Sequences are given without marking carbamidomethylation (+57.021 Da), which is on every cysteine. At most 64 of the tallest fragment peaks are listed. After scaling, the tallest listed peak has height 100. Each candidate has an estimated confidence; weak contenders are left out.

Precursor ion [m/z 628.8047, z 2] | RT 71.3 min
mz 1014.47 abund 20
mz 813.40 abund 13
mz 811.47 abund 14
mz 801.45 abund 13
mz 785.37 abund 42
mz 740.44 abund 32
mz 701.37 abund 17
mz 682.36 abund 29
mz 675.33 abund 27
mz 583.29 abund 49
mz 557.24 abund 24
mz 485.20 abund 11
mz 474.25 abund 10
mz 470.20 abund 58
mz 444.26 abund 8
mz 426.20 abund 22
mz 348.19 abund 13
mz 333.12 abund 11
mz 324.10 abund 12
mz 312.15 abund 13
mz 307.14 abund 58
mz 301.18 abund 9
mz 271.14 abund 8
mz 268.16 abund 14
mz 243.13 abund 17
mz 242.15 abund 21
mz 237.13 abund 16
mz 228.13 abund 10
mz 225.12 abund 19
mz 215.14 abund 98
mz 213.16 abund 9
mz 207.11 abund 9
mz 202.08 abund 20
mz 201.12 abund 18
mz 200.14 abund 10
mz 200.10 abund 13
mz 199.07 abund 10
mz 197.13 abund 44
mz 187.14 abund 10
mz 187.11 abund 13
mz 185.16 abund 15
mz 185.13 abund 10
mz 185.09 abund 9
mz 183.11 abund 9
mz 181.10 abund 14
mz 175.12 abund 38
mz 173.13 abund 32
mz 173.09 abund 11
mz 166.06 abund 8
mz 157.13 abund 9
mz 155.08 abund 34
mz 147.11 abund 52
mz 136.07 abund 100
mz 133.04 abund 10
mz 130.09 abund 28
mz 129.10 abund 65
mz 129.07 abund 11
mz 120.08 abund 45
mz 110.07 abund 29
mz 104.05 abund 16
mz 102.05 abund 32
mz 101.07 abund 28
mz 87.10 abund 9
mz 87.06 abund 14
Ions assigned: 147.11 y1 +K; 307.14 y2 +C; 470.20 y3 +Y; 583.29 y4 +I; 682.36 y5 +V; 813.40 y6 +M; 1014.47 y8 +SN; 243.13 b2 +EL; 129.10 y1-18; 130.09 y1-17; 225.12 b2-18; 312.15 b3-18; 426.20 b4-18; 557.24 b5-18; 102.05 a1; 215.14 a2; 173.13 LS-28 internal; 183.11 LS-18 internal; 185.16 VI-28 internal; 201.12 LS internal; 202.08 SN internal; 213.16 VI internal; 324.10 YC internal; 333.12 SNM internal; 87.06 Imm-N; 104.05 Imm-M; 133.04 Imm-C(cam); 136.07 Imm-Y
Top candidate: ELSNMVIYCK (confidence 0.99)
PTMs: only the fixed ones | Formula: C54H89N13O17S2 | Error: +0.6 ppm | Intensity explained: 58% | Taxon: Sparus aurata | Neutral mass: 1255.595 Da

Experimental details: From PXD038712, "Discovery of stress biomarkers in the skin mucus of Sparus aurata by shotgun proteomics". The biological material was derived from Sparus aurata. The sample: material: skin mucus; treatment: hypoxia. The protein sample was treated with trypsin for digestion. Instrument for these spectra: Q Exactive.